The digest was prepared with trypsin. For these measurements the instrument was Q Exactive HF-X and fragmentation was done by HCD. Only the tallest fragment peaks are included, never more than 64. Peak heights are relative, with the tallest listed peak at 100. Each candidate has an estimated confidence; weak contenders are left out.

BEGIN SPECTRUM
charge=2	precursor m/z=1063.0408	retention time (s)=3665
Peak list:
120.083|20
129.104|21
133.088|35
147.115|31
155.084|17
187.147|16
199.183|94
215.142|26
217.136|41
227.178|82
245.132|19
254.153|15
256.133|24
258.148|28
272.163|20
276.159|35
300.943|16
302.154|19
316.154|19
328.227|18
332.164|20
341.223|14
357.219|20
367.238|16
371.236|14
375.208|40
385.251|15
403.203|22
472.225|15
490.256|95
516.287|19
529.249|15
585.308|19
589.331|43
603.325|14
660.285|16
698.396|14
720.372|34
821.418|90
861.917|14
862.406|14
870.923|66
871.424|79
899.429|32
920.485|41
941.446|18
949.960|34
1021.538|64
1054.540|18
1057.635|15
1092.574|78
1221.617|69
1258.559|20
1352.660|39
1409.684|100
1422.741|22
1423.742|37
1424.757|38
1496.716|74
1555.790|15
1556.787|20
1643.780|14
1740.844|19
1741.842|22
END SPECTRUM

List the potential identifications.
IITGPFSGMEATVTMVDVEK (prob. 99%)

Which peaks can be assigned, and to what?
120.083: imm(F), 129.104: y1-H2O, 147.115: y1, 155.084: int(GP), 187.147: int(IT-CO), 199.183: a2, 215.142: int(IT), 217.136: int(PF-CO), 227.178: b2, 245.132: int(PF), 254.153: int(ITG-H2O), 256.133: int(TGP), 258.148: y2-H2O, 272.163: int(ITG), 276.159: y2, 302.154: int(GPF), 328.227: b3, 332.164: int(PFS), 357.219: y3-H2O, 367.238: b4-H2O, 385.251: b4, 403.203: int(TGPF), 490.256: y4, 589.331: y5, 698.396: b7-H2O, 720.372: y6, 821.418: y7, 861.917: y16-H2O++, 862.406: y16-NH3++, 870.923: y16++, 871.424: y16++ isotope, 899.429: y17++, 920.485: y8, 941.446: y18-NH3++, 949.960: y18++, 1021.538: y9, 1054.540: p-NH3++, 1092.574: y10, 1221.617: y11, 1352.660: y12, 1409.684: y13, 1496.716: y14, 1643.780: y15, 1740.844: y16, 1741.842: y16 isotope